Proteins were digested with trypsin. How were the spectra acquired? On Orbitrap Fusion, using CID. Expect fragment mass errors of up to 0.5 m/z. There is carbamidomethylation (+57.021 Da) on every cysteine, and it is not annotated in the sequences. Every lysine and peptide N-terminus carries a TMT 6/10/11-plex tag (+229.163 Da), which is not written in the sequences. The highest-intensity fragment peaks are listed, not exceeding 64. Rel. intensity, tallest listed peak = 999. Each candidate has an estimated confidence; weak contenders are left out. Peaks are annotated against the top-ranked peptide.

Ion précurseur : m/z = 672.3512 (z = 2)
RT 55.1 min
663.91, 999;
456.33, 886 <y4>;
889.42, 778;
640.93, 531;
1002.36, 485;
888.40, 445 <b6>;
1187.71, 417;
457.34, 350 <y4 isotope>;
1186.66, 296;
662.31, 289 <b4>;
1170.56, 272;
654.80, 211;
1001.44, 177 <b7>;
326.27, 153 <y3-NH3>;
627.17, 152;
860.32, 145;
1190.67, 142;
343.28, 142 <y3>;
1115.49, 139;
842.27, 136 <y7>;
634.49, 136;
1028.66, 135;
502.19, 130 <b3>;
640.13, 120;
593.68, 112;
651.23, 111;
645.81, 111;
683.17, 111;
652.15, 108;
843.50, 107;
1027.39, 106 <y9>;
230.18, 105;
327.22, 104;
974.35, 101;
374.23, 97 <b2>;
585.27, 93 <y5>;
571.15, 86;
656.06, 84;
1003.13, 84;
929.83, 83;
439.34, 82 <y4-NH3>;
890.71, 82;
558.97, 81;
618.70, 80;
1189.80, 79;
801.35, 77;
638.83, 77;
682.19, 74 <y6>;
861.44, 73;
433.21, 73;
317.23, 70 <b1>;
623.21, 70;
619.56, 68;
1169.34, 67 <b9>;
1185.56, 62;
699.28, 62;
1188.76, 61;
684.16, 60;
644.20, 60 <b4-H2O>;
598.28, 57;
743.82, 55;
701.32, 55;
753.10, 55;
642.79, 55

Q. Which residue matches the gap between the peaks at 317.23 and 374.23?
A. The residue matching the gap of 57.00 is glycine (G), residue mass 57.02.

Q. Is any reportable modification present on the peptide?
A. No, none to report.

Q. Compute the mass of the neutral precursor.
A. It is 1342.688 Da, since (m/z − 1.00728) × 2 gives that value.

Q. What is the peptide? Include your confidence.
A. SGQCPELPAR 0.99

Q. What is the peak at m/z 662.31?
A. The peak at m/z 662.31 is the ion b4, which here means the first 4 residues (SGQC), charge 1+.